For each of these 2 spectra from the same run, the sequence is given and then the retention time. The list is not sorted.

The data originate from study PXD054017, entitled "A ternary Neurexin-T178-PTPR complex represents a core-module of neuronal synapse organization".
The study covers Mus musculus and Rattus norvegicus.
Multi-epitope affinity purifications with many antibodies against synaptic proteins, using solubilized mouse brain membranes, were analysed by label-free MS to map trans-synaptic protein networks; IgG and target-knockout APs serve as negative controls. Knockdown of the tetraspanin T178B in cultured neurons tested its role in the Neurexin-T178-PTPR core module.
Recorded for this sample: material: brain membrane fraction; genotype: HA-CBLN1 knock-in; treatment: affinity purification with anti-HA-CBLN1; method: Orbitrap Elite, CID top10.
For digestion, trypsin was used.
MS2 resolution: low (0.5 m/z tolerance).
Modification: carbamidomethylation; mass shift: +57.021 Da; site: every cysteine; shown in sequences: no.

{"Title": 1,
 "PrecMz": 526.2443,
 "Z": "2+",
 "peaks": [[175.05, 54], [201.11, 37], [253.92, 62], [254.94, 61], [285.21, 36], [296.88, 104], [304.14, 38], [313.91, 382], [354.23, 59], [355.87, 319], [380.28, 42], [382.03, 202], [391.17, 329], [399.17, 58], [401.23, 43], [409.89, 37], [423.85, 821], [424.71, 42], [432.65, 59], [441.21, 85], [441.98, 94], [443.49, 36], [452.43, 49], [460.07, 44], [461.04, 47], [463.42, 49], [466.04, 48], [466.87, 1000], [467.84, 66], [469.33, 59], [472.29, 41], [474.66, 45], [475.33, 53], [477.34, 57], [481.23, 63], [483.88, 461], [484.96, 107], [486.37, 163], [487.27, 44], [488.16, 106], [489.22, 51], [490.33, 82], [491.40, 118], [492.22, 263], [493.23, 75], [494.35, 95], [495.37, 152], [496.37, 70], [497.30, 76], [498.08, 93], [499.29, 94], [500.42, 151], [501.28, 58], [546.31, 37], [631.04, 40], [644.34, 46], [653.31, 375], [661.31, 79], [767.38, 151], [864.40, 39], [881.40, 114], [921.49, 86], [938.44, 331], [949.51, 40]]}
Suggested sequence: IGNNFDSER
Confidence: 99%
Peak annotations: y5 at 653.31; y8 at 938.44; y3 at 391.17; y6 at 767.38; y7 at 881.40; y4-18 at 488.16; y7^2 at 441.21; b6 at 661.31; b4 at 399.17; y1 at 175.05; b6-17 at 644.34; y7-17 at 864.40; y2 at 304.14; b5 at 546.31; b3 at 285.21
RT: 24.9 min

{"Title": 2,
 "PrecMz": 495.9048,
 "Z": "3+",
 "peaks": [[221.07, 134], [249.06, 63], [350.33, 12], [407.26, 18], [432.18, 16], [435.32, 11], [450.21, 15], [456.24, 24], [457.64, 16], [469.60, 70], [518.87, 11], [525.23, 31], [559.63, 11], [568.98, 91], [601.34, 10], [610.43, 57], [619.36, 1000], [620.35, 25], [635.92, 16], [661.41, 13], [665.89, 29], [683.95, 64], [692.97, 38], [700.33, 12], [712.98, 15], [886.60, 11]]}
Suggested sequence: TFTSYWMHWVK
Confidence: 99%
Peak annotations: y9^2 at 619.36; a2 at 221.07; y8^2 at 568.98; y10-18^2 at 683.95; b2 at 249.06; y9-18^2 at 610.43; y10^2 at 692.97; y7^2 at 525.23; y5 at 700.33
RT: 65.2 min